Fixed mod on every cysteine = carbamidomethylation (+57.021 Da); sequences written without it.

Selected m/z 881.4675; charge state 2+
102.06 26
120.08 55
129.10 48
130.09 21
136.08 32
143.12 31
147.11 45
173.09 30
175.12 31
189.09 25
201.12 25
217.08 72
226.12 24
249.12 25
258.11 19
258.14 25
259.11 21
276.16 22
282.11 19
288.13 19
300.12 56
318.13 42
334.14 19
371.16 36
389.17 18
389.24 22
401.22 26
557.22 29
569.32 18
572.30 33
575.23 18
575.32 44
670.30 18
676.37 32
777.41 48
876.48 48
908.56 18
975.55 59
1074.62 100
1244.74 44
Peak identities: 147.11 [y1], 276.16 [y2], 389.24 [y3], 575.32 [y4], 676.37 [y5], 777.41 [y6], 876.48 [y7], 975.55 [y8], 1074.62 [y9], 1244.74 [y11], 217.08 [b2], 318.13 [b3], 389.17 [b4], 575.23 [b6], 129.10 [y1-H2O], 130.09 [y1-NH3], 258.14 [y2-H2O], 300.12 [b3-H2O], 371.16 [b4-H2O], 557.22 [b6-H2O], 670.30 [b7-H2O], 189.09 [a2], 173.09 [internal TA], 201.12 [internal VT], 258.11 [internal AEG], 288.13 [internal TW], 401.22 [internal TWI], 102.06 [immonium E]
Putative IDs: {"SETAEGIVVVTTWIEK": "near certain, 99%"}
PTMs: none
Theoretical neutral mass: 1760.9196 Da
Precursor mass error: +0.5 ppm
Protein: RNA N(6)-adenosine-methyltransferase METTL16 (METTL16, Q86W50)
Protein positions: 333-348
Organism: Homo sapiens
Neutral mass: 1760.920 Da
Order not shown by the fragments: S1-E2

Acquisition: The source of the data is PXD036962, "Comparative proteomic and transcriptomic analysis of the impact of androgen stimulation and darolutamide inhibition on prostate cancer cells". Source organism: Homo sapiens. Experimental condition: strain: VCaP; material: prostate cancer cell line. Enzyme: trypsin. Instrument: Q Exactive Plus; fragmentation: HCD.